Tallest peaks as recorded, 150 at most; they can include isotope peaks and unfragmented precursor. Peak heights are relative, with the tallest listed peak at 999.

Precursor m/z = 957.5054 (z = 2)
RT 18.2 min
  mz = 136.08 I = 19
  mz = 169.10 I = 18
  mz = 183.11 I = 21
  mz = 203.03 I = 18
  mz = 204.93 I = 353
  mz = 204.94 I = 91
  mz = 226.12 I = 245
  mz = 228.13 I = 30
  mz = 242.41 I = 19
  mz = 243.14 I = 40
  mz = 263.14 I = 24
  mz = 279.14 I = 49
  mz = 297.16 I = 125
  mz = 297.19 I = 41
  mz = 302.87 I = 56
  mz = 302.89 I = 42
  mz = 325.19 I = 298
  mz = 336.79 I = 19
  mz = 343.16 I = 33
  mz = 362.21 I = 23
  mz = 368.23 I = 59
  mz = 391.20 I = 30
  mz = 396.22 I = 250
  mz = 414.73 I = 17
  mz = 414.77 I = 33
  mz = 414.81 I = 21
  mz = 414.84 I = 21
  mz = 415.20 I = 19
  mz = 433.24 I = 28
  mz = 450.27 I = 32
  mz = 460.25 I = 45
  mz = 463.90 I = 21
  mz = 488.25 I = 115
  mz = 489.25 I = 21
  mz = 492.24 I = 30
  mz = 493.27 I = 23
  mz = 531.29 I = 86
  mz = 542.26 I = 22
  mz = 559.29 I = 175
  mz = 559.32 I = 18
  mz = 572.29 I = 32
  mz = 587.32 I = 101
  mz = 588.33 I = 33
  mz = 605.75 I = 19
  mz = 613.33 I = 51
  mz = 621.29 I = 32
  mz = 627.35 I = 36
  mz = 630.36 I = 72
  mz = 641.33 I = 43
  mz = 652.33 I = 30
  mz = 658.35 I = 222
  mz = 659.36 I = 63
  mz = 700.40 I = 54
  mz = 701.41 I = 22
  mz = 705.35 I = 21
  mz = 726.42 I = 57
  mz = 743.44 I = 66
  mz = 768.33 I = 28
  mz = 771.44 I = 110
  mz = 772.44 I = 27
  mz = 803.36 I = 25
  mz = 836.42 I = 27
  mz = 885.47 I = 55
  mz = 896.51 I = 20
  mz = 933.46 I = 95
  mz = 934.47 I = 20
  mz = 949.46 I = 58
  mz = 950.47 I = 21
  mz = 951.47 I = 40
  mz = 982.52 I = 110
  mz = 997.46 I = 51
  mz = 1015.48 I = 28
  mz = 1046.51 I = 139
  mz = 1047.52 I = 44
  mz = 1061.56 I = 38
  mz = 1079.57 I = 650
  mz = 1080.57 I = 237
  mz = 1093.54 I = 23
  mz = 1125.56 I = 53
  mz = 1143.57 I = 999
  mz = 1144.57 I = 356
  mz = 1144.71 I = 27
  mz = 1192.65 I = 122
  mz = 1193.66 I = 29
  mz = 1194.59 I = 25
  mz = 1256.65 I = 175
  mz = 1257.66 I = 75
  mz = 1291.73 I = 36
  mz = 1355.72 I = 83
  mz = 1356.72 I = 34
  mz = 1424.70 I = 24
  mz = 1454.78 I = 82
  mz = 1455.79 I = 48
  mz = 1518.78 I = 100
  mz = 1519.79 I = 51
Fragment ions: y5 652.33 | y8 +PAE 949.46 | y9 +P 1046.51 | y10 +P 1143.57 | y10++ 572.29 | y11 +L 1256.65 | y12 +V 1355.72 | y13 +Y 1518.78 | b2 +AP 169.10 | b3 +Q 297.16 | b4 +V 396.22 | b5 +Y 559.29 | b6 +V 658.35 | b7 +L 771.44 | y5-CH4SO 588.33 | y8-CH4SO 885.47 | y9-CH4SO 982.52 | y10-CH4SO 1079.57 | y10-H2O 1125.56 | y11-CH4SO 1192.65 | y12-CH4SO 1291.73 | y13-CH4SO 1454.78 | b3-H2O 279.14 | b5-NH3 542.26 | b6-NH3 641.33 | a4 368.23 | a5 531.29 | a6 630.36 | a7 743.44 | internal-PQ 226.12 | internal-QV 228.13 | internal-VY 263.14 | internal-PQV 325.19 | internal-VYV 362.21 | internal-QVY 391.20 | internal-PQVY 488.25 | internal-PPPAE 492.24 | internal-PQVYV 587.32 | internal-PPPAEE 621.29 | internal-PQVYVL 700.40 | imm Y 136.08 | internal-PQVY 13C 489.25 | b6 13C 659.36 | internal-PQVYVL 13C 701.41 | b7 13C 772.44 | y8 13C 950.47 | y9 13C 1047.52 | y10-CH4SO 13C 1080.57 | y10 13C 1144.57 | y11-CH4SO 13C 1193.66 | y11 13C 1257.66 | y12 13C 1356.72 | y13-CH4SO 13C 1455.79 | y13 13C 1519.79
Interpretation: APQVYVLPPPAEEM[Oxidation]TKK [99%]
Modifications: oxidation on M14; Calculated monoisotopic mass: 1912.9968 Da; Precursor error: -0.3 ppm; Share of listed intensity explained: 78%; Observed mass: 1912.996 Da

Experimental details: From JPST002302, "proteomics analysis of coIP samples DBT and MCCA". The sample under study is from Mus musculus. Heart lysates in RIPA buffer immunoprecipitated with anti-DBT, anti-MCCA or IgG on protein G beads; tryptic peptides analysed label-free by nanoLC C18 on Q Exactive HF, positive ESI, data-dependent acquisition. The proteins underwent trypsin digestion. Method used for fragmentation: HCD.